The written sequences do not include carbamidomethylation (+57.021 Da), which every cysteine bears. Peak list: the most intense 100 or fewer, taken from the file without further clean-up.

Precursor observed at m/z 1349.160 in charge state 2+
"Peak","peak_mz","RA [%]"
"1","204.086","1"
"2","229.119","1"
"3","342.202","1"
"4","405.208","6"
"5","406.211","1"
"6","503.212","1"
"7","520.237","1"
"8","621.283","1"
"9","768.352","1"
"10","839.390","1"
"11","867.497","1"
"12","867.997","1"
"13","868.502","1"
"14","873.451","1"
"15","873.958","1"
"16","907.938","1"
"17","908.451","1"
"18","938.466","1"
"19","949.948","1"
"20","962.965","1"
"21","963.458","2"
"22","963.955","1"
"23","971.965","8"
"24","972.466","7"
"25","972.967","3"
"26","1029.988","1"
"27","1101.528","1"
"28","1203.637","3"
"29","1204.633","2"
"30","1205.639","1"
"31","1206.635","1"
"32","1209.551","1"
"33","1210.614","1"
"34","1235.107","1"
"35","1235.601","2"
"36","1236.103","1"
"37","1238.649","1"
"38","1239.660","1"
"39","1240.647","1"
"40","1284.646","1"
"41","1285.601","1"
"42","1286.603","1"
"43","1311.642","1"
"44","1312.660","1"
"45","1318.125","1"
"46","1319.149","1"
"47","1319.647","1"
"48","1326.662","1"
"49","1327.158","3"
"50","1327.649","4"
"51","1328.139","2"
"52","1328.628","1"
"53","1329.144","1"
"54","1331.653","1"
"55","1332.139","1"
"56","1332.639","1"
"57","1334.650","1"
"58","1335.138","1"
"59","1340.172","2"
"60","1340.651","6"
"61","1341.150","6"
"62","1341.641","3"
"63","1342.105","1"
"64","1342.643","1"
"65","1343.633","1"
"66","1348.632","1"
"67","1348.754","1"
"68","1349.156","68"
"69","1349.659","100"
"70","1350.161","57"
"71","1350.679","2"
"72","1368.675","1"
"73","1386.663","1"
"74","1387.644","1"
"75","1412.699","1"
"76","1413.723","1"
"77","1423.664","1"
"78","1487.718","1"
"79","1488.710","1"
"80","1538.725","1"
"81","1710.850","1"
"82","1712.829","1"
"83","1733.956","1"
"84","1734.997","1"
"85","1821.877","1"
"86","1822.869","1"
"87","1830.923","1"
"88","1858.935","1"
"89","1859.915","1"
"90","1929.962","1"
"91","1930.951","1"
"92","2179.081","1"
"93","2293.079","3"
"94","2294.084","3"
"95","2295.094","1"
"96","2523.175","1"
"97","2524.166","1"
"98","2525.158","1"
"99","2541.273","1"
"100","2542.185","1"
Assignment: VEIIANDQGNRTTPSYVAFTDTER
Certainty: 50%
Competing matches: VEILANDQGNRTTPSYVAFTDTER, 50%
Mass alone cannot separate the I and L versions.
Measured neutral mass: 2696.305 Da
Ion assignments for the leading candidate:
* 229.119 = b2
* 342.202 = b3
* 405.208 = y3
* 406.211 = y3 iso1
* 503.212 = y4-NH3
* 520.237 = y4
* 621.283 = y5
* 768.352 = y6
* 839.390 = y7
* 907.938 = y16++
* 938.466 = y8
* 962.965 = y17-H2O++
* 963.458 = y17-NH3++
* 963.955 = y17-NH3++ iso1
* 971.965 = y17++
* 972.466 = y17++ iso1
* 972.967 = y17++ iso2
* 1101.528 = y9
* 1210.614 = b11
* 1235.107 = y22++
* 1235.601 = y22++ iso1
* 1236.103 = y22++ iso2
* 1285.601 = y11
* 1286.603 = y11 iso1
* 1311.642 = b12
* 1340.172 = precursor-H2O++
* 1340.651 = precursor-NH3++
* 1341.150 = precursor-NH3++ iso1
* 1341.641 = precursor-NH3++ iso2
* 1349.156 = precursor++
* 1349.659 = precursor++ iso1
* 1350.161 = precursor++ iso2
* 1386.663 = y12
* 1412.699 = b13
* 1487.718 = y13
* 1488.710 = y13 iso1
* 1830.923 = a17
* 1858.935 = b17
* 1929.962 = b18
* 1930.951 = b18 iso1
* 2293.079 = b21
* 2294.084 = b21 iso1
* 2295.094 = b21 iso2
* 2523.175 = b23
* 2524.166 = b23 iso1
* 2525.158 = b23 iso2

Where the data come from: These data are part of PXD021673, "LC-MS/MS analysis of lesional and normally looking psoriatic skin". Derived from Homo sapiens. Experimental condition: material: healthy skin; clinical group: healthy volunteer. Protease: trypsin. The spectra come from Q Exactive, and fragmentation was by HCD.